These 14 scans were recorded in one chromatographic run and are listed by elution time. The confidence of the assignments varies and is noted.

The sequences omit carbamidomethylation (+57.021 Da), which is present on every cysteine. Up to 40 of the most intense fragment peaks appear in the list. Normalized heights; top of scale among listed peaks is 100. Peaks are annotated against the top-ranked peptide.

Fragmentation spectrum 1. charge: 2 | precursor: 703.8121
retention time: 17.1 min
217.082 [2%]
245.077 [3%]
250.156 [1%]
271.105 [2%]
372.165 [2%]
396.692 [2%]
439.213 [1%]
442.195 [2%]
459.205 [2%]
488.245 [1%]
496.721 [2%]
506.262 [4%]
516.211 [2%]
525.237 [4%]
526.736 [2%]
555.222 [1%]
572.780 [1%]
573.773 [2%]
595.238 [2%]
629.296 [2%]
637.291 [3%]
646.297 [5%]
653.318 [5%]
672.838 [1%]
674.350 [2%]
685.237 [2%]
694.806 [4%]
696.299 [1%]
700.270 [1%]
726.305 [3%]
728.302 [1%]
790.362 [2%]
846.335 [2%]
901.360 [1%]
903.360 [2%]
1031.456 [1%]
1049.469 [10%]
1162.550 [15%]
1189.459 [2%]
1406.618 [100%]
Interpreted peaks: 506.262: y5, 653.318: y6 +F, 439.213: y8²⁺ +SH, 496.721: y9²⁺ +D, 1049.469: y10 +G, 525.237: y10²⁺, 1162.550: y11 +I, 646.297: y12²⁺ +E, 245.077: b2 +DE, 901.360: b8, 1189.459: b11 +SSN, 595.238: b11²⁺, 488.245: y5-H2O, 1031.456: y10-H2O, 572.780: y11-H2O²⁺, 637.291: y12-H2O²⁺, 217.082: a2, 694.806: parent-H2O²⁺, 1406.618: parent, 372.165: int(SHF)
Peptide matches:
1. DEIGDSHFSSNAK - high, 99%
PTMs: none
Cleavages seen: 8 of 12
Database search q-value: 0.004
Peptide ends: one end was not made by the enzyme
Residues whose order the peaks leave open: S6-H7, S9-N11, A12-K13

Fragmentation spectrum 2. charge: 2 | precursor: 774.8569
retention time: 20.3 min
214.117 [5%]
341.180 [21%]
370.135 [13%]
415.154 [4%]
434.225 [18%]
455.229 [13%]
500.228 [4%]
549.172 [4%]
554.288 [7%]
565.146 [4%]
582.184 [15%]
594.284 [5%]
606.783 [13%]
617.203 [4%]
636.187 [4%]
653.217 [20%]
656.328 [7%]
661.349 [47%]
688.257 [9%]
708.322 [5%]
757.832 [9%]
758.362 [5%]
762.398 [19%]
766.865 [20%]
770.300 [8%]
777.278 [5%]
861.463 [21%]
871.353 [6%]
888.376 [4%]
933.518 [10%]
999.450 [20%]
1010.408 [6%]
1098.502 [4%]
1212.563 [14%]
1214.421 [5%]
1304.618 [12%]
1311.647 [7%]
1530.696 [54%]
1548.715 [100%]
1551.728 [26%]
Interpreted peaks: 434.225: y4, 661.349: y7 +GGI, 762.398: y8 +T, 861.463: y9 +V, 415.154: b4, 688.257: b7 +N(+0.98)SA, 888.376: b9 +VT, 770.300: b8-NH3, 871.353: b9-NH3, 1548.715: parent
Peptide matches:
1. QDGNN(+0.98)SAVTGGIGTEK - low, 55%
2. QDGN(+0.98)NSAVTGGIGTEK - very low, 20%
3. another sequence or form - very low, 25%
The doubt is over which residue is modified.

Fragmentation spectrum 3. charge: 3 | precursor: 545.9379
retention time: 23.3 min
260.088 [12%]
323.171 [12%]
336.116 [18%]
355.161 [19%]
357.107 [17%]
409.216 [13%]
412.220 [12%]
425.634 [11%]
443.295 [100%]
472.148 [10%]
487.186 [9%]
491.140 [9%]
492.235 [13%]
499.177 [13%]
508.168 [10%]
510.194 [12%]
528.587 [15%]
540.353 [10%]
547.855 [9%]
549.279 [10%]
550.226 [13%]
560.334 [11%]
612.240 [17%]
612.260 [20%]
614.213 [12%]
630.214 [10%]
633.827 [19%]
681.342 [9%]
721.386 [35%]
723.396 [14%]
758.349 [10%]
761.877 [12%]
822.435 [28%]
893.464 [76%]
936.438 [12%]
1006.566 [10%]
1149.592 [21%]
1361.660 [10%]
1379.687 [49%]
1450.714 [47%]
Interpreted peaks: 443.295: y4, 721.386: y6 +YD, 822.435: y7 +T, 893.464: y8 +A, 1006.566: y9 +I, 1379.687: y13, 1450.714: y14 +A, 1361.660: y13-H2O, 681.342: y13-H2O²⁺, 612.240: b7-H2O, 260.088: int(N(+0.98)GS), 412.220: int(DPAK)
Peptide matches:
1. NAANN(+0.98)GSIATYDPAKK - low, 55%
2. N(+0.98)AANNGSIATYDPAKK - very low, 20%
3. NAAN(+0.98)NGSIATYDPAKK - very low, 10%
The doubt is over which residue is modified.

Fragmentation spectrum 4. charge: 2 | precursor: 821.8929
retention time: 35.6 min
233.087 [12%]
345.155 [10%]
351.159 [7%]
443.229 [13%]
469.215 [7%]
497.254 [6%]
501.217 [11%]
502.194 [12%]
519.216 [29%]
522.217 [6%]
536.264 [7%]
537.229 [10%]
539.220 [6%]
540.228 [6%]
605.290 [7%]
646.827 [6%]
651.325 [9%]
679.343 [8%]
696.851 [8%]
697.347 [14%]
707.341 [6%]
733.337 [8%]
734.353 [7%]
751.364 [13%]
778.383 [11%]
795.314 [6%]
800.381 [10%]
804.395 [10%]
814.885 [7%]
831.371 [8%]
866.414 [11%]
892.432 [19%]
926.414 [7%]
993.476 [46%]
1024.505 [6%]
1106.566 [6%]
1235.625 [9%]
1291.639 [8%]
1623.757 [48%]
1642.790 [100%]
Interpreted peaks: 443.229: y4, 707.341: y6 +YT, 778.383: y7 +A, 892.432: y8 +N, 993.476: y9 +T, 1106.566: y10 +I, 1291.639: y13 +GGA, 696.851: y14²⁺ +T, 537.229: b6, 751.364: b8 +IT, 519.216: b6-H2O, 1642.790: parent
Peptide matches:
1. YSTGGAITNAYTNGPR - high, 99%
PTMs: none
Cleavages seen: 8 of 15
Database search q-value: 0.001
Peptide ends: one end was not made by the enzyme
Residues whose order the peaks leave open: Y1-S2, G4-A6, Y11-T12, N13-R16

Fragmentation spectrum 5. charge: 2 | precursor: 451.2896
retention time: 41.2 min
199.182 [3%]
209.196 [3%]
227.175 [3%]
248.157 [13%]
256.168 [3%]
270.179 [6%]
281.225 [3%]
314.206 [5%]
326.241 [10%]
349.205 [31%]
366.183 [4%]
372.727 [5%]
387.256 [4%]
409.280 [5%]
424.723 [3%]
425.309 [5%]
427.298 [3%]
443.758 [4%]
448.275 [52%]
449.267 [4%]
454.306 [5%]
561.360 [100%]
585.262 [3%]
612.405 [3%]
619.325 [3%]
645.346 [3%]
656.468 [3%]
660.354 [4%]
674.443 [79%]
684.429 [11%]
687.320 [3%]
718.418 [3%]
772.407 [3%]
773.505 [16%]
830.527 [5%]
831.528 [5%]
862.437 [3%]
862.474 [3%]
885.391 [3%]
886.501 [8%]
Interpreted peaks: 248.157: y2 +TK, 349.205: y3 +T, 448.275: y4 +V, 561.360: y5 +I, 674.443: y6 +I, 773.505: y7 +V, 387.256: y7²⁺, 830.527: y8 +G, 454.306: b5, 227.175: int(II), 270.179: int(GVI), 314.206: int(IVT), 326.241: int(VII), 425.309: int(VIIV)
Peptide matches:
1. AGVIIVTTK - high, 99%
PTMs: none
Cleavages seen: 7 of 8
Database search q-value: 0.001
Peptide ends: one end was not made by the enzyme
Residues whose order the peaks leave open: T8-K9

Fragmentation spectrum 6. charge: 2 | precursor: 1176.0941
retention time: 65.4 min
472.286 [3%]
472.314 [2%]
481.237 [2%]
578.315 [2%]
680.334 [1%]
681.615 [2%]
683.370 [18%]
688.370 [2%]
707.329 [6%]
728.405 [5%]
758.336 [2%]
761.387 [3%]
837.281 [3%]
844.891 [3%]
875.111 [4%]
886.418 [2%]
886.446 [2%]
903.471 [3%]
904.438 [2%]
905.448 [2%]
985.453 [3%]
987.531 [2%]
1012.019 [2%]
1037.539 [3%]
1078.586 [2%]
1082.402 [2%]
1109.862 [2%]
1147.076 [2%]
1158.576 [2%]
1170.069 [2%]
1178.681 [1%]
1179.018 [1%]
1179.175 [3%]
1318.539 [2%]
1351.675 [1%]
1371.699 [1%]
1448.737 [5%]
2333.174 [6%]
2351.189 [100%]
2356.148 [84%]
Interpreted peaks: 472.286: y4, 683.370: y6 +PN, 1078.586: y10, 1351.675: y13 +GQ(+0.98)S, 1448.737: y14 +P, 1037.539: y21²⁺, 707.329: b7, 903.471: b9 +PV, 886.418: b9-NH3, 2351.189: parent
Peptide matches:
1. NYTIGGTPVPGQ(+0.98)SPNAIPNPDLK - medium, 80%
2. another sequence or form - very low, 20%

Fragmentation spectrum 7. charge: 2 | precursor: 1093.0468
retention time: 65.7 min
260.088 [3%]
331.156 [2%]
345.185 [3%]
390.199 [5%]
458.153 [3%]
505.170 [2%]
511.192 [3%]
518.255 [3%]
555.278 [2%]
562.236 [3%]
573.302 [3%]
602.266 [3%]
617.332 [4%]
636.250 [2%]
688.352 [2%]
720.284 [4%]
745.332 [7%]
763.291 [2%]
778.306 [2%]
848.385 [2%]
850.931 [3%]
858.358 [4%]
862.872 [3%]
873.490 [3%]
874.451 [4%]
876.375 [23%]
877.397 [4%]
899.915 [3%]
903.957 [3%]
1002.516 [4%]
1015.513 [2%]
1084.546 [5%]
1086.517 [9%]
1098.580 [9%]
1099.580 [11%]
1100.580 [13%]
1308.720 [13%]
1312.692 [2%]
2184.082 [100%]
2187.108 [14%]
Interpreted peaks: 390.199: y4, 518.255: y5 +Q, 617.332: y6 +V, 688.352: y7 +A, 874.451: y9 +SV, 1002.516: y11 +GA, 1099.580: y12 +P, 745.332: b8, 876.375: b9 +M, 1086.517: b11 +PL, 555.278: b6-H2O, 858.358: b9-H2O, 848.385: a9, 1084.546: parent-NH3²⁺, 260.088: int(SDG), 1100.580: y12+i
Peptide matches:
1. GVITDSDGMPLPGASVAVQGGQ(+0.98)K - medium, 65%
2. another sequence or form - very low, 35%

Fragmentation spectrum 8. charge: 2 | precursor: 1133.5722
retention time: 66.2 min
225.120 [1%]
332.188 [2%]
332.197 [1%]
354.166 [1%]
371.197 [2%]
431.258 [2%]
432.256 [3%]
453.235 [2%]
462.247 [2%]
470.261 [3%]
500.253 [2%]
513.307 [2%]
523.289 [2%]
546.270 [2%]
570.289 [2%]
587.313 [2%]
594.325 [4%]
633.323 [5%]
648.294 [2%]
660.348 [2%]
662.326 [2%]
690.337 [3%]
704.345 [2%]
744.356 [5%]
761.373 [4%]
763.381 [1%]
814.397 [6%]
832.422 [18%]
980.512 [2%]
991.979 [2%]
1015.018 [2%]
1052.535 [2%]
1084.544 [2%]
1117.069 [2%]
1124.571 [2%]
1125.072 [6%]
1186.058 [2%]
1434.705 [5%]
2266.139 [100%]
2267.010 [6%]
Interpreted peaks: 332.197: y3 +NAK, 431.258: y4 +V, 594.325: y5 +Y, 980.512: y9, 1434.705: y14, 371.197: b3 +QLE, 470.261: b4 +V, 633.323: b5 +Y, 690.337: b6 +G, 761.373: b7 +A, 832.422: b8 +A, 225.120: b2-NH3, 354.166: b3-NH3, 453.235: b4-NH3, 744.356: b7-NH3, 814.397: b8-H2O, 1124.571: parent-H2O²⁺, 1125.072: parent-NH3²⁺, 2266.139: parent
Peptide matches:
1. QLEVYGAAPASQASIDAYVNAK - fairly high, 90%
PTMs: none
Cleavages seen: 10 of 21
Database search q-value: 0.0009
Residues whose order the peaks leave open: Q1-E3, P9-A13, S14-A17, N20-K22

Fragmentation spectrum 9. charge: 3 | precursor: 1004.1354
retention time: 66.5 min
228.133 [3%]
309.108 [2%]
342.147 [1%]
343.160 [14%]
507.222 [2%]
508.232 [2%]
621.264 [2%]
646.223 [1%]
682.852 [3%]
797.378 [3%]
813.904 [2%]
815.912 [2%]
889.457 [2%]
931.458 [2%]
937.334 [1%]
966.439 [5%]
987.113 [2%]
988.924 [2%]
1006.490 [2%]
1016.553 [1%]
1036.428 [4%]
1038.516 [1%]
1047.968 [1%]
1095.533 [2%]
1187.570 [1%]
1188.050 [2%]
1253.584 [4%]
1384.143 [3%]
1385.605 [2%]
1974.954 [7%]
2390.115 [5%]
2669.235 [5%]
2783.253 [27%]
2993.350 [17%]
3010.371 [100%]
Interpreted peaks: 1016.553: y9, 682.852: y12²⁺ +GYK, 813.904: y14²⁺ +DF, 1974.954: y17 +NSF, 2390.115: y21, 2783.253: y24 +DYD, 228.133: b2 +NI, 343.160: b3 +D, 621.264: b5 +YD, 1036.428: b9, 988.924: b17-H2O²⁺, 3010.371: parent
Peptide matches:
1. NIDYDSNDVNSFDFGYKVNESQLQAK - medium, 75%
2. another sequence or form - very low, 25%

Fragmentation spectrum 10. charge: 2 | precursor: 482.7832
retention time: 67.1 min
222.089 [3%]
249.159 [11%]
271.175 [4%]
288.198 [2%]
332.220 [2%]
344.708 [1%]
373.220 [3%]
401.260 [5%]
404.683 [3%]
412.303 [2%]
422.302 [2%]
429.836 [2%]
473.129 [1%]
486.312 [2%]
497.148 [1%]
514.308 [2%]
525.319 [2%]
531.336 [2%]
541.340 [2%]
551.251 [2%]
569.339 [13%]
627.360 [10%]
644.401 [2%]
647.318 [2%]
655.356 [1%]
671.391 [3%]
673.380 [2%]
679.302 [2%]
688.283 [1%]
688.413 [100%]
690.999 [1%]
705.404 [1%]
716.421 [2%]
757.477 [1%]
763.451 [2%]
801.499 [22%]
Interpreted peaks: 288.198: y2 +IR, 541.340: y5 +T(-18.01)GI, 271.175: y5²⁺, 688.413: y6 +F, 344.708: y6²⁺, 801.499: y7 +I, 401.260: y7²⁺, 671.391: y6-NH3, 249.159: a2
Peptide matches:
1. YIFT(-18.01)GIIR - medium, 80%
2. another sequence or form - very low, 20%

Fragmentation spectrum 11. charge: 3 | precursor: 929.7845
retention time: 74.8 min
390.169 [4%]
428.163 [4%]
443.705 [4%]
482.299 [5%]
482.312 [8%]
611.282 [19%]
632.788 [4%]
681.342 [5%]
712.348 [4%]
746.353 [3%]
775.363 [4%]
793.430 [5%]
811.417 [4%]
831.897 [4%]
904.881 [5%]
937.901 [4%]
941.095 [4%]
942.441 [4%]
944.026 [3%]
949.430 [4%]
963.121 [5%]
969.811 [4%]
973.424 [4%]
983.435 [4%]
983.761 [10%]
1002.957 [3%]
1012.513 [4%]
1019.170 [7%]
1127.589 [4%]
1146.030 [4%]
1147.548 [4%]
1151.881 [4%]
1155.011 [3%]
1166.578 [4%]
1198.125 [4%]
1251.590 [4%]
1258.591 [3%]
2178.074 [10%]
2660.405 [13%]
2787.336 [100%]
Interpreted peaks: 482.312: y4, 1012.513: y8, 811.417: y15²⁺, 611.282: b5, 1258.591: b25²⁺, 2787.336: parent
Peptide matches:
1. YKGFDPGASN(+0.98)GAPIGGGIDYGFYPIPR - low, 50%
2. another sequence or form - low, 50%

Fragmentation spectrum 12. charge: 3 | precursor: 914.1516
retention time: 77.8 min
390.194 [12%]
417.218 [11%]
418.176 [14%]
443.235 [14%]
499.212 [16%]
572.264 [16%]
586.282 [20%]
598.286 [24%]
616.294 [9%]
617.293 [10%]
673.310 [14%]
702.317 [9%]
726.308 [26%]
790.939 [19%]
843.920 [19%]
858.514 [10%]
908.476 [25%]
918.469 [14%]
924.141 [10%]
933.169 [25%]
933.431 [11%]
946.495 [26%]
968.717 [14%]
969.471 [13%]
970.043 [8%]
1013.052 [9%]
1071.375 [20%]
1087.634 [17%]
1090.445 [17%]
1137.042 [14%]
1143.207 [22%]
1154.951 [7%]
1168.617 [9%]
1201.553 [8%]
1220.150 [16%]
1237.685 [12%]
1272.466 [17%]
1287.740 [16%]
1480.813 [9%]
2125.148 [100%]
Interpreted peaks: 390.194: y4, 1168.617: y11, 1480.813: y14 +QIA, 2125.148: y20, 1220.150: y23²⁺ +NTV, 616.294: b6, 586.282: y6-H2O, 499.212: b5-H2O, 598.286: b6-H2O, 933.431: b9-H2O, 908.476: parent-NH3³⁺
Peptide matches:
1. TAENTVTSFPLVQIAEIKPPVDAN(+0.98)GK - low, 55%
2. another sequence or form - low, 45%

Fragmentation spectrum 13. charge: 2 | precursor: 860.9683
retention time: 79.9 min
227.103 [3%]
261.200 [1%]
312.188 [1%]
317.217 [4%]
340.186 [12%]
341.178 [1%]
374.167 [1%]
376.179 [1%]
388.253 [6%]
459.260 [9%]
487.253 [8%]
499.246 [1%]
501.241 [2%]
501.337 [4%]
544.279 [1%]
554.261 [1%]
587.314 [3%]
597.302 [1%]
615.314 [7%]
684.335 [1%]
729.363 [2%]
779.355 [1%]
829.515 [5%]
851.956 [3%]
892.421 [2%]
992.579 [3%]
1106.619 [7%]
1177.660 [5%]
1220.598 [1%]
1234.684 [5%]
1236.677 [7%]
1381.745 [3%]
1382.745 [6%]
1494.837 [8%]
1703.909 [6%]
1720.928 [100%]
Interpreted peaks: 317.217: y3 +GIK, 388.253: y4 +A, 501.337: y5 +L, 829.515: y8 +NTL, 992.579: y9 +Y, 1106.619: y10 +N, 1177.660: y11 +A, 1234.684: y12 +G, 1381.745: y13 +F, 1494.837: y14 +I, 227.103: b2 +PE, 340.186: b3 +I, 487.253: b4 +F, 544.279: b5 +G, 615.314: b6 +A, 729.363: b7 +N, 892.421: b8 +Y, 1220.598: b11 +NTL, 597.302: b6-H2O, 312.188: a3, 459.260: a4, 851.956: parent-H2O²⁺, 1720.928: parent
Peptide matches:
1. PEIFGANYNTLLAGIK - high, 99%
PTMs: none
Cleavages seen: 10 of 15
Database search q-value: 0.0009
Peptide ends: one end was not made by the enzyme
Residues whose order the peaks leave open: P1-E2, N9-L11, G14-K16

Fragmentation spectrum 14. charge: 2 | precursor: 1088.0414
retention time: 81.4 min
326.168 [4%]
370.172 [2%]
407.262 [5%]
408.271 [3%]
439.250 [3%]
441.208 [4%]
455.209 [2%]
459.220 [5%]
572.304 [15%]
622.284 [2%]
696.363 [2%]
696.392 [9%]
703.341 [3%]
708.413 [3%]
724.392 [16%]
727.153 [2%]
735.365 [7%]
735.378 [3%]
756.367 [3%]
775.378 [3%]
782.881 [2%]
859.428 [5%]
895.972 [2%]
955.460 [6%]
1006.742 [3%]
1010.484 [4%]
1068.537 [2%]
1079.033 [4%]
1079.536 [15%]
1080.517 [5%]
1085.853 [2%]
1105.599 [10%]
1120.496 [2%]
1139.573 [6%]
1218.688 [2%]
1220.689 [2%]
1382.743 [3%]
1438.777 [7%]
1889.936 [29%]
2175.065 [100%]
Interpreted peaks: 407.262: y3 +IFK, 696.363: y6 +TGM, 859.428: y7 +Y, 782.881: y13²⁺, 1889.936: y16 +PDL, 724.392: b7, 1068.537: y9-H2O, 1079.033: parent-H2O²⁺, 1079.536: parent-NH3²⁺, 326.168: int(VEP), 439.250: int(PDLL), 455.209: int(EPDL)
Peptide matches:
1. GVEPDLLSN(+0.98)YQVYTGMIFK - low, 60%
2. GVEPDLLSNYQ(+0.98)VYTGMIFK - very low, 10%
3. another sequence or form - very low, 30%
The doubt is over which residue is modified.

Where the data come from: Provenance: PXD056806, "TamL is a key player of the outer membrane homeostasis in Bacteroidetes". This sample is of Flavobacterium johnsoniae origin. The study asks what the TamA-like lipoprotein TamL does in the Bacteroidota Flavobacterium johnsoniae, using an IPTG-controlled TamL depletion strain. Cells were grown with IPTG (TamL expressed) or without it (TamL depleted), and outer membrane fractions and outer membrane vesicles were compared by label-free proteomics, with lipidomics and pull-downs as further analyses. Conditions of this sample: medium: CYE medium. Digestion: trypsin. The mass spectrometer was timsTOF Pro.